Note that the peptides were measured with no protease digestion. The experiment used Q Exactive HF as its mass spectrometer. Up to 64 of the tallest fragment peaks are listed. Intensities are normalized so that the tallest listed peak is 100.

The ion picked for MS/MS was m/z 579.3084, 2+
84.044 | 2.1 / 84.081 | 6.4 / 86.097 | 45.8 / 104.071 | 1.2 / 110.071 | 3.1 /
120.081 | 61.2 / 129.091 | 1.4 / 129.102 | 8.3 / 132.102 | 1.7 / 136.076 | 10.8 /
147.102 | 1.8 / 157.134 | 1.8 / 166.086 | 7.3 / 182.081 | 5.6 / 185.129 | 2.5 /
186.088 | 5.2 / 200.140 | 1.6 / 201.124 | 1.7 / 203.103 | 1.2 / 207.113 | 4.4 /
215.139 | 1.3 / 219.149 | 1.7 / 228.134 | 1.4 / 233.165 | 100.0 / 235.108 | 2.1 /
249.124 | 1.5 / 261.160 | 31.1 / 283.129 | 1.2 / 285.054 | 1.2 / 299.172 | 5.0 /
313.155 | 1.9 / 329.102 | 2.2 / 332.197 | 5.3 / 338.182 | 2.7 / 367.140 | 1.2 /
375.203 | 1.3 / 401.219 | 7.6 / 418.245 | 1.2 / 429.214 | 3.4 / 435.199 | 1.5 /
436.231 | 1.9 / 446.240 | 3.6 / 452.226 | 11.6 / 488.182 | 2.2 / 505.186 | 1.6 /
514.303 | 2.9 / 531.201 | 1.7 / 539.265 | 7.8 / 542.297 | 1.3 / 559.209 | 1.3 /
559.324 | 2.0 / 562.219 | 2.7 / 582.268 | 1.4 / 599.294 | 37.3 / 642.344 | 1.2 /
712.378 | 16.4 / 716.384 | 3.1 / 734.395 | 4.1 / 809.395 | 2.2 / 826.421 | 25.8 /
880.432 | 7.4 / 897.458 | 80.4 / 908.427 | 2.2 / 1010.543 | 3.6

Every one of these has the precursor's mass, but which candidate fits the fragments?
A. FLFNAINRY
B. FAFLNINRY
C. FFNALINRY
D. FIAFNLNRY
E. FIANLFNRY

FIANLFNRY, candidate E. Matches (b and y ions) = 6 for A, 4 for B, 4 for C, 8 for D and 12 for E.

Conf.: high
Ions assigned: {"86.10": "immonium L/I", "120.08": "immonium F", "136.08": "immonium Y", "157.13": "int. IA-28", "182.08": "y1", "185.13": "int. IA", "186.09": "int. AN", "200.14": "int. NL-28", "228.13": "int. NL", "233.17": "a2", "261.16": "b2", "299.17": "int. IAN", "332.20": "b3", "338.18": "y2", "375.20": "int. NLF", "418.25": "a4", "429.21": "b4-17", "435.20": "y3-17", "446.24": "b4", "452.23": "y3", "542.30": "b5-17", "559.32": "b5", "582.27": "y4-17", "599.29": "y4", "712.38": "y5", "809.40": "y6-17", "826.42": "y6", "880.43": "y7-17", "897.46": "y7", "1010.54": "y8"}